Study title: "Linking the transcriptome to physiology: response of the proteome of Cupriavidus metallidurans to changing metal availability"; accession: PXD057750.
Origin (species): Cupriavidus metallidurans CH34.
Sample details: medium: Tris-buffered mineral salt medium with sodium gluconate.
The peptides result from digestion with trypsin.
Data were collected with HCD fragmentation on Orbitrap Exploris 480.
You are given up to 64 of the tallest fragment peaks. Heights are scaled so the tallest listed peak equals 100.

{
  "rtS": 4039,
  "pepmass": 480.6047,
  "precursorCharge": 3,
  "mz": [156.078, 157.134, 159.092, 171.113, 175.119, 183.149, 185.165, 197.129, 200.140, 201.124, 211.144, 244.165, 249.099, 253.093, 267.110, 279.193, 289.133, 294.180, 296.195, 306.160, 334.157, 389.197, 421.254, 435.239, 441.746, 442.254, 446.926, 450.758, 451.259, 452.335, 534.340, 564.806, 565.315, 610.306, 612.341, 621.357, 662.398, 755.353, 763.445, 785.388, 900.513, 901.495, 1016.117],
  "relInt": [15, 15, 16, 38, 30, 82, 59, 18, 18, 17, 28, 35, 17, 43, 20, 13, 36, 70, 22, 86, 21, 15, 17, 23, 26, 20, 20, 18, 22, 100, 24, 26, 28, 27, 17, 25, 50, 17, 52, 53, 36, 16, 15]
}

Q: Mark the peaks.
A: 171.113 is a2, 175.119 is y1, 294.180 is b3-H2O, 421.254 is y3, 441.746 is y7-H2O++, 450.758 is y7++, 534.340 is y4, 564.806 is y9++, 612.341 is y10-H2O++, 621.357 is y10++, 662.398 is y5, 763.445 is y6, 900.513 is y7

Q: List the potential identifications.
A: TPIVEHTQLFVR
Confidence: 99%

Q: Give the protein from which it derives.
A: Histidine--tRNA ligase (hisS, Q1LLJ2), residues 50 to 61.

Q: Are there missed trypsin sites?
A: Missed sites: 0.

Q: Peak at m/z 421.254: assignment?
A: The identity of the m/z 421.254 peak is y3: the last 3 residues (FVR), charge 1+.

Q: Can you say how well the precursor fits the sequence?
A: m/z (calc) = 480.6050; error = -0.7 ppm.